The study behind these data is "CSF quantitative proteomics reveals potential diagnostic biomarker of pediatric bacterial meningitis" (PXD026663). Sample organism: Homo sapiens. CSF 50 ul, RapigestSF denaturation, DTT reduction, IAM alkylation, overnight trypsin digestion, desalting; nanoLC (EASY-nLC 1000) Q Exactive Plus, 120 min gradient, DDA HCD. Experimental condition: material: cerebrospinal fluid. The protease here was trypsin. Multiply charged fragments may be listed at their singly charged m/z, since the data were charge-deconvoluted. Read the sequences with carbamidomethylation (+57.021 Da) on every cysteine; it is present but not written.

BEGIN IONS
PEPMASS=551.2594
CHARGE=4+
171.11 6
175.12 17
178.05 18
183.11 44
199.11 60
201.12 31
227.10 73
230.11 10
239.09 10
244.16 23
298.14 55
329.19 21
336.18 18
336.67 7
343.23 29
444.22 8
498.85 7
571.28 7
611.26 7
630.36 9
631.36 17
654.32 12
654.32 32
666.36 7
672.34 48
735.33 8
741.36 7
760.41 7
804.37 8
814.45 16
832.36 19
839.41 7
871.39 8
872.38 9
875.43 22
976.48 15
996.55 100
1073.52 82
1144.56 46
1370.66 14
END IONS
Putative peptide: N(+0.98)LREGTCPEAPTDECKPVK
Estimated probability: 90%
Other candidates: none
PTMs: deamidation on N1
Calculated monoisotopic mass: 2201.0093 Da
Mass error: -0.4 ppm
Bond coverage: 10 of 18
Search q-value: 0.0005
From protein: Serotransferrin (TF, P02787)
Protein's organism: Homo sapiens
What each peak is:
mz,ion
201.12,a2
298.14,internal PEA
336.67,b6++
343.23,y3
444.22,internal REGT
571.28,b5
631.36,y5
654.32,b6-H2O
672.34,b6
760.41,y6
804.37,a7
832.36,b7
875.43,y7
976.48,y8
1073.52,y9
1144.56,y10
1370.66,y12